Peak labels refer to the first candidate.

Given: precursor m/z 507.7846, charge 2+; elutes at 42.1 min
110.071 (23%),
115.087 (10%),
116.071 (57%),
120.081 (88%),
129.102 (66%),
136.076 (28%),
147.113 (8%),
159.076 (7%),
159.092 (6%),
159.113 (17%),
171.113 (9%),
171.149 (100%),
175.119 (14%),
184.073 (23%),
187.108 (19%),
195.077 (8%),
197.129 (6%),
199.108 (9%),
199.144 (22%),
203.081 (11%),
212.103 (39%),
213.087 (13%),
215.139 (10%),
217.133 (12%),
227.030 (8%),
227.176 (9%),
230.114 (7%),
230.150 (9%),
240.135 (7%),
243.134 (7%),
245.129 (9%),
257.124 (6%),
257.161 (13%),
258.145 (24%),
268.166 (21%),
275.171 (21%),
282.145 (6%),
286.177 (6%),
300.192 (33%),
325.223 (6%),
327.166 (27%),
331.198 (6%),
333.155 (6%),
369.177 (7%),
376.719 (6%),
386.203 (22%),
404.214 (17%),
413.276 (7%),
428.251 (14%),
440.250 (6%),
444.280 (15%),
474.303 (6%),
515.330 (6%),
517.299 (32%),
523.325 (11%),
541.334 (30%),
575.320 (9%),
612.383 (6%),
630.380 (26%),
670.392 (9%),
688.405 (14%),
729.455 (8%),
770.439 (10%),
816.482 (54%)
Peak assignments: 116.07 y1 +P; 230.11 y2 +N; 327.17 y3 +P; 440.25 y4 +I; 770.44 y7 +TTK; 245.13 b2 +FP; 575.32 b5 +TTK; 688.41 b6 +I; 212.10 y2-H2O; 213.09 y2-NH3; 376.72 y7-H2O++; 670.39 b6-H2O; 217.13 a2; 331.20 internal TTK; 428.25 internal PTTK; 444.28 internal TTKI; 541.33 internal PTTKI; 120.08 imm. F
Putative peptide: FPTTKIPNP (0.99)
Mods: none
Elemental formula: C48H75N11O13
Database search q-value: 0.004
From protein: X-ray repair cross-complementing protein 5 (XRCC5, P13010)
Taxon: Homo sapiens
Precursor neutral mass: 1013.555 Da
Likely co-fragmented peptide: VVSVILEQK, charge 2, m/z 507.81; its peaks: 147.11 y1; 199.14 b2; 275.17 y2; 286.18 b3; 404.21 y3; 517.30 y4; 630.38 y5; 729.46 y6; 816.48 y7

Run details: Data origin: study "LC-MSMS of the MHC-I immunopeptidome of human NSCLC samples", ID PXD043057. Sample origin: Homo sapiens. Take into account that no protease digestion was applied to these peptides. The measurements were made on orbitrap.